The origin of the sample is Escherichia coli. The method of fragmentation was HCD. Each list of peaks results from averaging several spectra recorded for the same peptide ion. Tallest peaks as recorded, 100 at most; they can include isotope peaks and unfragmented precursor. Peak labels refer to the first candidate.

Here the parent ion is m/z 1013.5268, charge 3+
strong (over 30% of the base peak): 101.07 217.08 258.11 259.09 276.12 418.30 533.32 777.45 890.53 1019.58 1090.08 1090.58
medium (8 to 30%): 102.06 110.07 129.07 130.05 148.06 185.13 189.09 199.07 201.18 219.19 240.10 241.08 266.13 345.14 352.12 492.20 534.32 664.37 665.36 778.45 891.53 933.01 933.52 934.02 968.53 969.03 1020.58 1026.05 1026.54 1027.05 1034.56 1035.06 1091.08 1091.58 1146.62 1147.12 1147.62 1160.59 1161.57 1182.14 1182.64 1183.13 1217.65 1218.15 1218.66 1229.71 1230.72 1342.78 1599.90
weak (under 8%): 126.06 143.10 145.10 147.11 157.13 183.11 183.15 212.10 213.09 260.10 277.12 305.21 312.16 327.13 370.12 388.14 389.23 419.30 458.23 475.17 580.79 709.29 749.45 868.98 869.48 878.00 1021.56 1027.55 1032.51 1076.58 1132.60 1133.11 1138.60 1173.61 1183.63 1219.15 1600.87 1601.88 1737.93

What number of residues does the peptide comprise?
24 residues long.

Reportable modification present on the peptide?
Yes, it bears an iTRAQ 8-plex tag on the N-terminus.

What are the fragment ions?
mz,ion
148.06,y1
276.12,y2
492.20,y4
418.30,b1
533.32,b2
664.37,b3
777.45,b4
890.53,b5
1019.58,b6
1229.71,b8
1342.78,b9
1599.90,b11
868.98,b12²⁺
933.01,b13²⁺
968.53,b14²⁺
1026.05,b15²⁺
1090.08,b16²⁺
1146.62,b17²⁺
1182.14,b18²⁺
1217.65,b19²⁺
130.05,y1-H2O
258.11,y2-H2O
259.09,y2-NH3
388.14,y3-NH3
475.17,y4-NH3
1173.61,b18-NH3²⁺
749.45,a4
157.13,LA-CO internal
185.13,LA internal
189.09,SE-CO internal
199.07,SE-H2O internal
217.08,SE internal
266.13,HQ internal
327.13,SEQ-H2O internal
345.14,SEQ internal
458.23,LSEQ internal
101.07,Q immonium
102.06,E immonium
110.07,H immonium
305.21,cleaved tag
260.10,y2-NH3 isotope
277.12,y2 isotope
419.30,b1 isotope
534.32,b2 isotope
665.36,b3 isotope
778.45,b4 isotope
869.48,b12²⁺ isotope
891.53,b5 isotope
933.52,b13²⁺ isotope
934.02,b13²⁺ 2nd isotope
969.03,b14²⁺ isotope
1020.58,b6 isotope
1026.54,b15²⁺ isotope
1027.05,b15²⁺ 2nd isotope
1027.55,b15²⁺ 3rd isotope
1090.58,b16²⁺ isotope
1091.08,b16²⁺ 2nd isotope
1091.58,b16²⁺ 3rd isotope
1147.12,b17²⁺ isotope
1147.62,b17²⁺ 2nd isotope
1182.64,b18²⁺ isotope
1183.13,b18²⁺ 2nd isotope
1183.63,b18²⁺ 3rd isotope
1218.15,b19²⁺ isotope
1218.66,b19²⁺ 2nd isotope
1219.15,b19²⁺ 3rd isotope
1230.72,b8 isotope

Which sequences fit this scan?
[iTRAQ8plex]-LDMLIEPIIQEHQADQLAALSEQE
Match confidence: 99%
Lower-ranked matches: nothing close

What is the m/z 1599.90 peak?
Assignment for m/z 1599.90: b11, i.e. the first 11 residues (LDMLIEPIIQE), charge 1+.

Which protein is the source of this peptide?
Peptide chain release factor RF1 (prfA, P0A7I0), residues 337 to 360.

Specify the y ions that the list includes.
y1, y2 and y4.